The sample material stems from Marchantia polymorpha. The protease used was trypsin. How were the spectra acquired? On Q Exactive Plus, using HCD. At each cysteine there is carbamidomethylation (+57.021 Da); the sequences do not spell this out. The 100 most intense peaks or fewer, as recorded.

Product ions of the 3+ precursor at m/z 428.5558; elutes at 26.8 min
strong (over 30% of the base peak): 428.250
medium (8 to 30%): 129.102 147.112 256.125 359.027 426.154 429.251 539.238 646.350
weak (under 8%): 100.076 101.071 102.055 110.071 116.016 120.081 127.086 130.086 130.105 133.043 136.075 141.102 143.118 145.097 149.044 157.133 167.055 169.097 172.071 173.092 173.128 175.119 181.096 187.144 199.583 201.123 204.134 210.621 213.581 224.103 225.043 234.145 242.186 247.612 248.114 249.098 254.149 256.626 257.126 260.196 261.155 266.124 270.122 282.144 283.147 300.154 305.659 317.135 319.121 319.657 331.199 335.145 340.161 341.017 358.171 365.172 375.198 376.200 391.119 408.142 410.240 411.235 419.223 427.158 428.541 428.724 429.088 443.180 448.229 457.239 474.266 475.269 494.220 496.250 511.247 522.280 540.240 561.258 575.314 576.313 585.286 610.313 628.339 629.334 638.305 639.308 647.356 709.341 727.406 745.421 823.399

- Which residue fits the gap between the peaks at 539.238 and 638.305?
  The spacing comes out at 99.067. That corresponds to valine (V), residue mass 99.068.

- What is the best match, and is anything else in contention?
  HQCIVATVNGGK
Match confidence: 0.99
Runners-up: none

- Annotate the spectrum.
  129.102 y1-H2O, 646.350 y7, 539.238 b4, 147.112 y1, 426.154 b3, 375.198 y4, 575.314 y6, 266.124 b2, 474.266 y5, 261.155 y3, 110.071 Imm-H, 130.086 y1-NH3, 628.339 y7-H2O, 511.247 a4, 408.142 b3-H2O, 638.305 b5, 647.356 y7 isotope, 540.240 b4 isotope, 358.171 y4-NH3, 745.421 y8, 173.128 internal TV-CO, 145.097 internal AT-CO, 270.122 b4++, 204.134 y2, 173.092 internal AT, 427.158 b3 isotope, 709.341 b6, 133.043 Imm-C(cam), 475.269 y5 isotope, 248.114 b2-H2O, 130.105 y1-H2O isotope, 376.200 y4 isotope, 213.581 b3++, 576.313 y6 isotope, 727.406 y8-H2O, 457.239 y5-NH3, 172.071 internal NG, 201.123 internal TV, 101.071 Imm-Q, 639.308 b5 isotope, 319.657 b5++, 249.098 b2-NH3, 610.313 a5

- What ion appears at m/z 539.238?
  Ion: b4. m/z: 539.238. Corresponds to the first 4 residues (HQCI), charge 1+.